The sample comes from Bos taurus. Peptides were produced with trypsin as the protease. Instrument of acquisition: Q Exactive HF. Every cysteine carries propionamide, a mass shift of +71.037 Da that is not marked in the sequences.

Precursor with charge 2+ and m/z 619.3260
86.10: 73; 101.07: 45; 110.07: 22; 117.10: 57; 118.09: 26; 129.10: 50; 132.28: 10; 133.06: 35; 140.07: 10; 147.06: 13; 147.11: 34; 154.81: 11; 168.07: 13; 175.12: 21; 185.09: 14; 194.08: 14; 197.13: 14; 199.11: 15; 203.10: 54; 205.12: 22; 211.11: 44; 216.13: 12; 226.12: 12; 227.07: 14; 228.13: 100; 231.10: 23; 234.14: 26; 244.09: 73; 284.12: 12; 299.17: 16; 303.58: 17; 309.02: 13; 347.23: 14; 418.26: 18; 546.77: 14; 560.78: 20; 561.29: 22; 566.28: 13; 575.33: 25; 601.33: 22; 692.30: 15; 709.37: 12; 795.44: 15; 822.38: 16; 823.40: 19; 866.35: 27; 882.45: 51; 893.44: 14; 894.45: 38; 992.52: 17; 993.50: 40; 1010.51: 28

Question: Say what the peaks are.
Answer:
m/z 86.10: L/I immonium
m/z 101.07: Q immonium
m/z 129.10: y1-H2O
m/z 147.11: y1
m/z 211.11: b2-NH3
m/z 216.13: y2-H2O
m/z 228.13: b2
m/z 234.14: y2
m/z 347.23: y3
m/z 418.26: y4
m/z 560.78: y10-H2O 2+
m/z 882.45: y8
m/z 993.50: y9-NH3
m/z 1010.51: y9

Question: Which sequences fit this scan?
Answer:
1) VQQSTEFAISK: 99%

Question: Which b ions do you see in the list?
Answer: b2.

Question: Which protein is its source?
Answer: Myotubularin-related protein 10 (MTMR10, A0A3Q1M9U6), residues 518 to 528.

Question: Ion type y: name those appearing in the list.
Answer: y1, y2, y3, y4, y8 and y9.